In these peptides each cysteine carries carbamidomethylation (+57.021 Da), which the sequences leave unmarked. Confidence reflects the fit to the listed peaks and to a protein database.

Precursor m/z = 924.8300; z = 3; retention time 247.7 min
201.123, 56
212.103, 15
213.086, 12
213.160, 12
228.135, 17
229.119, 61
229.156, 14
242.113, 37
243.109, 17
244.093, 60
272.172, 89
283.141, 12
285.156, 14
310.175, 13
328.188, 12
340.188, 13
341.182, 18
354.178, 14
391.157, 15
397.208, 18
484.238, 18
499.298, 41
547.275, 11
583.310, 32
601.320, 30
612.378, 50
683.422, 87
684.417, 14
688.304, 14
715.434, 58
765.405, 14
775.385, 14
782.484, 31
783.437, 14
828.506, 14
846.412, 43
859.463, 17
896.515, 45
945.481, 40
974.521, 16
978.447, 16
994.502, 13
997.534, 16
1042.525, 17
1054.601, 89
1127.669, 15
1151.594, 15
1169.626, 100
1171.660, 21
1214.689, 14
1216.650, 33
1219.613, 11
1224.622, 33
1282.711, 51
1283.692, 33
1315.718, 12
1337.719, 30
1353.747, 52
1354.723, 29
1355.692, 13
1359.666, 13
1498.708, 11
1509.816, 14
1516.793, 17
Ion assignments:
y2 272.17
y4 499.30
y5 612.38
y6 683.42
y7 782.48
y8 896.52
y10 1054.60
y11 1169.63
y12 1282.71
y13 1353.75
y14 1516.79
b2 229.12
b3 328.19
b6 601.32
b3-18 310.18
b4-18 397.21
b5-18 484.24
b6-18 583.31
b8-18 783.44
a2 201.12
int VL 213.16
int IN 228.14
int N[Deamidated]Q 244.09
int NVA 285.16
Suggested sequence: EVVSSVLSLVN[Deamidated]QYALDGTNVAINIPR (prob. 50%); or EVVSSVLSLVNQYALDGTNVAINIPR via the M+1 peak (prob. 25%); or EVVSSVLSLVNQ[Deamidated]YALDGTNVAINIPR (prob. 20%)
Neutral mass: 2771.468 Da

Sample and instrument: The sample originates from Homo sapiens. The sample: strain: OVISE; material: cultured cells; genotype: ARID1A mutant with tet-inducible wild-type ARID1A; treatment: vehicle (DMSO); time: 96 h; medium: RPMI 1640 with 10% fetal calf serum. The proteins underwent trypsin digestion. Fragmentation by HCD.